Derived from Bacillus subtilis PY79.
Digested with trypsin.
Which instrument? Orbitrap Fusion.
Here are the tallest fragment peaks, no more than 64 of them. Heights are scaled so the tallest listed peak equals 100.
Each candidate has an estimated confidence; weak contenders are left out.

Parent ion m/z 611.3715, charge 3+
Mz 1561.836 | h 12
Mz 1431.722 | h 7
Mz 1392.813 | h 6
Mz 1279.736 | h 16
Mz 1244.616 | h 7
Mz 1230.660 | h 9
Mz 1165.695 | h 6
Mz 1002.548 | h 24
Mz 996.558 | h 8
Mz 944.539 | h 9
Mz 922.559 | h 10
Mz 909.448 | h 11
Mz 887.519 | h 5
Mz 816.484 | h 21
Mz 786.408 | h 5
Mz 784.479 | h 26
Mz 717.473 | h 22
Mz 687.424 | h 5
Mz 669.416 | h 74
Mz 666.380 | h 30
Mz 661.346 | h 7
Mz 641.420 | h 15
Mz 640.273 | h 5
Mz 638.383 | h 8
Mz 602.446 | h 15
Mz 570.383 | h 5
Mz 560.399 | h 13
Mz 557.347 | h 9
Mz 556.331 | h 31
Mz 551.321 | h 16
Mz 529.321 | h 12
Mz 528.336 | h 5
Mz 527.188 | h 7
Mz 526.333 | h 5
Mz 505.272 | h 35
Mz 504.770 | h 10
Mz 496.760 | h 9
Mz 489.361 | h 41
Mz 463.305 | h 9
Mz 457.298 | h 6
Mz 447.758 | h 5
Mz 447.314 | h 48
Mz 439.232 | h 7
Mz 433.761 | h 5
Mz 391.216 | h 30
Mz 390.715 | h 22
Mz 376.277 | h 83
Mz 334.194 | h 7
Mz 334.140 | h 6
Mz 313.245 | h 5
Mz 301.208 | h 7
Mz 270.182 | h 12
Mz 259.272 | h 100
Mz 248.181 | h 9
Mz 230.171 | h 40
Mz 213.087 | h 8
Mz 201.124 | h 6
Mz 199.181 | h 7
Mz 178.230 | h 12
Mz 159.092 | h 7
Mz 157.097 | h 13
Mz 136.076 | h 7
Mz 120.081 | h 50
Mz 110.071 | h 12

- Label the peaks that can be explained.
  y1 +K[TMT6plex] 376.28 | y2 +L 489.36 | y3 +L 602.45 | y4 +D 717.47 | b1 +[TMT6plex]-A 301.21 | b4 +PSA 556.33 | b5 +L 669.42 | b6 +F 816.48 | b7 +A 887.52 | b8 +D 1002.55 | b10 +LD 1230.66 | a3 457.30 | a4 528.34 | a5 641.42 | int. FAD 334.14 | immonium F 120.08 | whole tag 230.17

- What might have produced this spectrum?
  [TMT6plex]-APSALFADLDLLK[TMT6plex]
Confidence: 99%